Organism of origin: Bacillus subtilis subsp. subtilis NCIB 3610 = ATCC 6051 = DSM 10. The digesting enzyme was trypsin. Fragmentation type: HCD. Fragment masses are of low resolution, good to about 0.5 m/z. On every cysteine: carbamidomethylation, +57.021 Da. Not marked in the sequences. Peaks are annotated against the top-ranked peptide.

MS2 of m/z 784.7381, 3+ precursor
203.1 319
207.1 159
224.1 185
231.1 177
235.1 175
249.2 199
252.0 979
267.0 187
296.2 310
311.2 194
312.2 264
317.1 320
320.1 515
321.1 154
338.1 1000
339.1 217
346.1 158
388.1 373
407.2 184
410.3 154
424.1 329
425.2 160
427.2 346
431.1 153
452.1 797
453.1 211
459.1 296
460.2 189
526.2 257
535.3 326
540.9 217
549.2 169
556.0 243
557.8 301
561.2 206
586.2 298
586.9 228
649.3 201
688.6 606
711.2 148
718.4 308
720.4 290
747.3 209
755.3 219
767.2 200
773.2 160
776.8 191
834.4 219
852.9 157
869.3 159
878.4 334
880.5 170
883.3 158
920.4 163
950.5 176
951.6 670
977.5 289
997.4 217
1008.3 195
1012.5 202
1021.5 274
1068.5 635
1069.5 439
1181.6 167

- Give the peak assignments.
  y3 (317.1) | b3-H2O (320.1) | b3 (338.1) | y4 (388.1) | b4 (452.1) | b4+i (453.1) | y5 (535.3) | b5 (549.2) | b10^2 (557.8) | b11^2 (586.2) | y6 (649.3) | y14^2 (688.6) | y21^3 (718.4) | b7 (747.3) | y17^2 or b17^2 (852.9) | b8 (878.4) | y8 (883.3) | b9 (977.5) | y11 (1068.5) | y11+i (1069.5) | y12 (1181.6)

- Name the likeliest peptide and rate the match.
  AEHNPVVMVHGIGGASFNFAGIK
Reliability: 99%

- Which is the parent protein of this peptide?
  Lipase EstA (estA, P37957), residues 32 to 54.

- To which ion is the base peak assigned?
  m/z: 338.1 | Ion: b3 | Description: the first 3 residues (AEH), charge 1+

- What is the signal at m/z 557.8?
  At m/z 557.8: b10^2, corresponding to the first 10 residues (AEHNPVVMVH), charge 2+.